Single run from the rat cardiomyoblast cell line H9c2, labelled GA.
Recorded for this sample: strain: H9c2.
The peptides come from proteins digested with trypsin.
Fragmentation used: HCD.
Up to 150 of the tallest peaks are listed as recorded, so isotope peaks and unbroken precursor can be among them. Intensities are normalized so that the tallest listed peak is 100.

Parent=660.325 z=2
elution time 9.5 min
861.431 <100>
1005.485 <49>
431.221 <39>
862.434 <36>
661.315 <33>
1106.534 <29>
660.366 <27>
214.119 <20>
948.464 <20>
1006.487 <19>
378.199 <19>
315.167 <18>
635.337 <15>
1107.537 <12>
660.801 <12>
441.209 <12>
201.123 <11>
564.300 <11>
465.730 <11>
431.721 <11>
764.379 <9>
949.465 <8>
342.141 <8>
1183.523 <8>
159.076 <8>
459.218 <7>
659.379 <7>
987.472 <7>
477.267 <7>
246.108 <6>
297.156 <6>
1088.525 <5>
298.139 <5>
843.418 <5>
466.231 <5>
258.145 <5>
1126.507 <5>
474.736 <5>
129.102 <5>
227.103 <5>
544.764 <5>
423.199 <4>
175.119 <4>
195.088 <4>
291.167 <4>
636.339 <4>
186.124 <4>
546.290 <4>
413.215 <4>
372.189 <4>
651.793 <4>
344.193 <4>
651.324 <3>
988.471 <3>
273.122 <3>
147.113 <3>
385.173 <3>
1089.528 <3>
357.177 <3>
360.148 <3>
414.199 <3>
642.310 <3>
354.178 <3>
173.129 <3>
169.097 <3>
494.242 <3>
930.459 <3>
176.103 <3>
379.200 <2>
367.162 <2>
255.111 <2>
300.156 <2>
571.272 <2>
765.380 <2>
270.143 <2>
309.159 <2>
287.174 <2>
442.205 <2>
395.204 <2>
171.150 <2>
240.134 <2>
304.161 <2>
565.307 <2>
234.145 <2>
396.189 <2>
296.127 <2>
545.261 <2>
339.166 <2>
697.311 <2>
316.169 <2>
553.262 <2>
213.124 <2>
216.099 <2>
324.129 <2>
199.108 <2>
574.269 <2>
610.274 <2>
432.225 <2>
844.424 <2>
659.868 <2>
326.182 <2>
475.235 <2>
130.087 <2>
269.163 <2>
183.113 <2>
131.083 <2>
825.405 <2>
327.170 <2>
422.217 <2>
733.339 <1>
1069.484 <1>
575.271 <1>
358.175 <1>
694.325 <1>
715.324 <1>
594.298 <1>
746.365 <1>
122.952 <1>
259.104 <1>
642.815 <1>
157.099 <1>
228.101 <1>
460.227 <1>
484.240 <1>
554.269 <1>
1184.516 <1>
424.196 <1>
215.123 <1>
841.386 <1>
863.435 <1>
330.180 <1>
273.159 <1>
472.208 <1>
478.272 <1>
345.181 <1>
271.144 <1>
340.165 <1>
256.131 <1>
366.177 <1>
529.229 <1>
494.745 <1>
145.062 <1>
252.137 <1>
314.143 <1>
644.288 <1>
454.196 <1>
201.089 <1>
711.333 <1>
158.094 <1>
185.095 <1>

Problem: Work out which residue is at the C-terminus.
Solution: K, that is, lysine.

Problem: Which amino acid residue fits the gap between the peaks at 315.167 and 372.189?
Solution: The spacing comes out at 57.022. That corresponds to glycine (G), residue mass 57.021.

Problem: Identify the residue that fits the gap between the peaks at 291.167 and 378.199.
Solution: The spacing comes out at 87.032. That corresponds to serine (S), residue mass 87.032.

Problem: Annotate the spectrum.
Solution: 147.113 (y1); 234.145 (y2); 291.167 (y3); 378.199 (y4); 477.267 (y5); 564.300 (y6); 635.337 (y7); 764.379 (y8); 861.431 (y9); 431.221 (y9^2); 948.464 (y10); 474.736 (y10^2); 1005.485 (y11); 1106.534 (y12); 214.119 (b3); 315.167 (b4); 372.189 (b5); 459.218 (b6); 129.102 (y1-H2O); 130.087 (y1-NH3); 273.159 (y3-H2O); 546.290 (y6-H2O); 746.365 (y8-H2O); 843.418 (y9-H2O); 422.217 (y9-H2O^2); 930.459 (y10-H2O); 465.730 (y10-H2O^2); 987.472 (y11-H2O); 494.242 (y11-H2O^2); 1088.525 (y12-H2O); 544.764 (y12-H2O^2); 594.298 (y13-H2O^2); 297.156 (b4-H2O); 354.178 (b5-H2O); 441.209 (b6-H2O); 186.124 (a3); 287.174 (a4); 344.193 (a5); 651.324 (prec-H2O^2); 131.083 (int(TG-CO)); 145.062 (int(GS)); 157.099 (int(GV)); 159.076 (int(TG)); 173.129 (int(VT-CO)); 183.113 (int(VT-H2O)); 199.108 (int(PE-CO)); 201.089 (int(EA)); 201.123 (int(VT)); 227.103 (int(PE)); 240.134 (int(GVT-H2O)); 246.108 (int(TGS)); 258.145 (int(GVT)); 298.139 (int(PEA)); 385.173 (int(SPEA)); 484.240 (int(PEASV)); 571.272 (int(PEASVS)); 215.123 (b3+i); 316.169 (b4+i); 379.200 (y4+i); 431.721 (y9^2+i); 432.225 (y9^2+2i); 466.231 (y10-H2O^2+i); 475.235 (y10^2+i); 478.272 (y5+i); 494.745 (y11-H2O^2+i); 545.261 (y12-H2O^2+i); 565.307 (y6+i); 636.339 (y7+i); 765.380 (y8+i); 844.424 (y9-H2O+i); 862.434 (y9+i); 863.435 (y9+2i); 949.465 (y10+i); 988.471 (y11-H2O+i); 1006.487 (y11+i); 1089.528 (y12-H2O+i); 1107.537 (y12+i)

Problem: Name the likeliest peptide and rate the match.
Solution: GGVTGSPEASVSGSK - 99%

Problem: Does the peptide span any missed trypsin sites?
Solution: Zero.

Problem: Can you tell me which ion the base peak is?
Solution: The ion at m/z 861.431 is y9, corresponding to the last 9 residues (PEASVSGSK), charge 1+.

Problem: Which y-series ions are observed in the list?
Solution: y1, y2, y3, y4, y5, y6, y7, y8, y9, y10, y11 and y12.